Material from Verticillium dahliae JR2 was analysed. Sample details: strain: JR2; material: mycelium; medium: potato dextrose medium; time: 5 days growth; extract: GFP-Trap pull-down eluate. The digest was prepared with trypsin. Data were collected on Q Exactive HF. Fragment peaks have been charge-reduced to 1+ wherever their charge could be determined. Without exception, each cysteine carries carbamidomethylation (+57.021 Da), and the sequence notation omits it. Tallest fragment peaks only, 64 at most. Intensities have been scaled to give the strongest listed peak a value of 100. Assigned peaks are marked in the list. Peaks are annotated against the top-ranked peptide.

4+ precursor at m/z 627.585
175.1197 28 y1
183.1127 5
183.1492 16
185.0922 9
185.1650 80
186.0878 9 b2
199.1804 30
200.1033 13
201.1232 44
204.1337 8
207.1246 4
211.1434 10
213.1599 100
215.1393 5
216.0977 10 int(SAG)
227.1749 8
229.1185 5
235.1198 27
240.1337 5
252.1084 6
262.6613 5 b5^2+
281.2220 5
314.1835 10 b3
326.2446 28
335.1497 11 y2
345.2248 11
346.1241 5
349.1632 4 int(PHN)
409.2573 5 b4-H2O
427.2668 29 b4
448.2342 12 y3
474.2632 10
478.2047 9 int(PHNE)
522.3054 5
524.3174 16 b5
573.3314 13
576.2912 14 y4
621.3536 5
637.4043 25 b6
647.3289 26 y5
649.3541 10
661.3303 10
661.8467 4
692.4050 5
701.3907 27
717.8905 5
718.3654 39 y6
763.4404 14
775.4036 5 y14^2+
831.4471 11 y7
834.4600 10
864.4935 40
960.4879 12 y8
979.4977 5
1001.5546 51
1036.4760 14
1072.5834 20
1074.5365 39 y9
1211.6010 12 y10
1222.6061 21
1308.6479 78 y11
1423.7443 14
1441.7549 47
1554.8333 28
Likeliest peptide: GQKIPIFSSAGLPHNEIAAQICR
Probability correct: 99%
Modified residues: only the fixed ones
Molecular formula: C110H179N33O32S
Monoisotopic mass: 2506.3115 Da
Protein's organism: Verticillium dahliae
Precursor neutral mass: 2506.311 Da
Order not fixed by the main ion series: G1-Q2, F7-S9, A10-L12